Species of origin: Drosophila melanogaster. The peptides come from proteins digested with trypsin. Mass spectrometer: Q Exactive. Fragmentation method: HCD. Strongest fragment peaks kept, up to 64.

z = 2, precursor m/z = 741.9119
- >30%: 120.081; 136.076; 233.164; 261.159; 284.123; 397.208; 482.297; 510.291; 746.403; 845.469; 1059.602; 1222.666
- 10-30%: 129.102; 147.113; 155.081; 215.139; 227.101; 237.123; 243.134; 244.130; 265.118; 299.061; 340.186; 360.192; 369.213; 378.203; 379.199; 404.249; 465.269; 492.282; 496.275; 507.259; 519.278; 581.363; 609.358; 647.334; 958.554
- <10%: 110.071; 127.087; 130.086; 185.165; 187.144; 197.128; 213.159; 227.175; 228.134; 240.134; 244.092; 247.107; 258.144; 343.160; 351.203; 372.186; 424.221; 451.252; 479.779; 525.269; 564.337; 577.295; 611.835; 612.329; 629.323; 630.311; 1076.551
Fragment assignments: 147.113 y1 +K, 404.249 y3 +KE, 519.278 y4 +D, 647.334 y5 +Q, 746.403 y6 +V, 845.469 y7 +V, 958.554 y8 +L, 479.779 y8(2+), 1059.602 y9 +T, 1222.666 y10 +Y, 611.835 y10(2+), 261.159 b2 +FL, 424.221 b3 +Y, 525.269 b4 +T, 129.102 y1-H2O, 130.086 y1-NH3, 258.144 y2-H2O, 629.323 y5-H2O, 630.311 y5-NH3, 507.259 b4-H2O, 233.164 a2, 185.165 LV-CO internal, 187.144 TL-CO internal, 197.128 TL-H2O internal, 213.159 LV internal, 215.139 TL internal, 228.134 VQ internal, 237.123 YT-CO internal, 244.092 QD internal, 244.130 DK internal, 247.107 YT-H2O internal, 265.118 YT internal, 343.160 VQD internal, 360.192 LYT-H2O internal, 372.186 QDK internal, 378.203 LYT internal, 120.081 imm. F, 136.076 imm. Y
Potential peptides:
  FLYTLVVQDKEK (confidence 99%)
Modified residues: none
Formula: C70H111N15O20
Share of listed intensity explained: 65%
Cleavages seen: 9 of 11
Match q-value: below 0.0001
From protein: Large ribosomal subunit protein eL38 (RpL38, Q9W5N2)
Protein's organism: Drosophila melanogaster
Residues whose order the peaks leave open: F1-L2, K10-E11